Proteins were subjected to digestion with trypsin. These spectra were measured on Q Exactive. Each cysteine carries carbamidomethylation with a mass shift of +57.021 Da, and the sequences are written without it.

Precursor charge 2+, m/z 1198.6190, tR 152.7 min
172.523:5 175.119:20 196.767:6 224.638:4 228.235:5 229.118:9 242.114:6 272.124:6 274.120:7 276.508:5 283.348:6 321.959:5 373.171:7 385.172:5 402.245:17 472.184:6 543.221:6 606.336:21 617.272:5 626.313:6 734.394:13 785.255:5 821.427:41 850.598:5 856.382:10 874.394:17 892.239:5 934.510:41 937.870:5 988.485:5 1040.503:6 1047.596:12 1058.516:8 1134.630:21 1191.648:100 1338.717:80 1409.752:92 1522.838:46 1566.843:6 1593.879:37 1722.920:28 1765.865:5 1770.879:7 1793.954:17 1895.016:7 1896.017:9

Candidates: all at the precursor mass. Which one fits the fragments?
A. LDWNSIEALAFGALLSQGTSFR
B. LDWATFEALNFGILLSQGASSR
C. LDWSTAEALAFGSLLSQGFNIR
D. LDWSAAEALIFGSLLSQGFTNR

Answer: C
Series b and y, matched ions: 4 for A, 2 for B, 19 for C and 3 for D.

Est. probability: 0.99
Assignments:
- 175.119: y1
- 402.245: y3
- 606.336: y5
- 734.394: y6
- 821.427: y7
- 934.510: y8
- 1047.596: y9
- 1134.630: y10
- 1191.648: y11
- 1338.717: y12
- 1409.752: y13
- 1522.838: y14
- 1593.879: y15
- 1722.920: y16
- 1793.954: y17
- 1895.016: y18
- 229.118: b2
- 874.394: b8
- 1058.516: b10
- 856.382: b8-H2O
- 1040.503: b10-H2O
- 272.124: internal AEA
- 274.120: internal WS
- 373.171: internal TAEA
- 1896.017: y18 iso1